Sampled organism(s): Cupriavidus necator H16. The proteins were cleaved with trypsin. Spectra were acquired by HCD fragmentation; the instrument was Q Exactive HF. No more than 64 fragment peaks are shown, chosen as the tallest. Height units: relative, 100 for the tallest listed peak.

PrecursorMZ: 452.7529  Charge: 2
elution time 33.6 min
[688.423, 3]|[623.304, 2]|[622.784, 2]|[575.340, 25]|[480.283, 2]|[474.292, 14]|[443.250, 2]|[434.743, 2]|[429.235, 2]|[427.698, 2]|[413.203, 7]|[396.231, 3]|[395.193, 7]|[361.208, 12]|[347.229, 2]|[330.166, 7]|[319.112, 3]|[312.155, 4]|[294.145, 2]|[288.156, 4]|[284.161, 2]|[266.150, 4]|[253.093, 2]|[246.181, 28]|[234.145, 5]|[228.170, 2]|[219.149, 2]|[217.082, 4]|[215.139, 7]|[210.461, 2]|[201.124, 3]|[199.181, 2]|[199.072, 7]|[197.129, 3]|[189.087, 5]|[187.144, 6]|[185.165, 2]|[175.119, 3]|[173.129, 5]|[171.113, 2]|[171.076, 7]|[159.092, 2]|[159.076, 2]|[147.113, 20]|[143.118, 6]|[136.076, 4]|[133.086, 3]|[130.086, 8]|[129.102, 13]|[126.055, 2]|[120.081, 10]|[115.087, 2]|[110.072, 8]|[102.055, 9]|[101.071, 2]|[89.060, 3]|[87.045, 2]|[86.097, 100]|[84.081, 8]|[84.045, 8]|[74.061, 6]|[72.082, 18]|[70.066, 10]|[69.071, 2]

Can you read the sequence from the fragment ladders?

Neutral mass 903.491 Da (precursor m/z 452.7529, 2+).

y ions read from the C-terminal end; the starting point is water plus a proton (19.018):
y1 147.113: +128.095 = K
y2 246.181: +99.068 = V
y3 361.208: +115.027 = D
y4 474.292: +113.084 = L/I
y5 575.340: +101.048 = T
y6 688.423: +113.083 = L/I
Remaining mass between the last y ion and MH+: 216.08 = a gap (could be D + T, or E + S, in either order)

Beginning at a proton (1.007), read the b ions from the N-terminus:
b2 217.082: +216.075 = a gap (could be D + T, or E + S, in either order)
b3 330.166: +113.084 = L/I

Partial sequence: <gap 216.075>LTLDVK. I and L are not distinguished.

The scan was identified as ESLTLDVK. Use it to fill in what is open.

216.075 Da is ES, whose residues add up to 216.075.
Calculated mass 903.491 Da; observed 903.491 Da.

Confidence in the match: firm
Fragment ions:
imm. L/I	86.097
y2	246.181
y5	575.340
y1	147.113
imm. V	72.082
y4	474.292
y1-H2O	129.102
y3	361.208
a1	102.055
y1-NH3	130.086
imm. E-H2O	84.045
imm. K-NH3	84.081
b2-H2O	199.072
b3	330.166
b4-H2O	413.203
int LT	215.139
int LT-CO	187.144
imm. T	74.061
int SL-CO	173.129
a2	189.087
b3-H2O	312.155
b2	217.082
y6	688.423
int LT-H2O	197.129
int SL	201.124
int LTLD	443.250
int TLDV	429.235
y2-H2O	228.170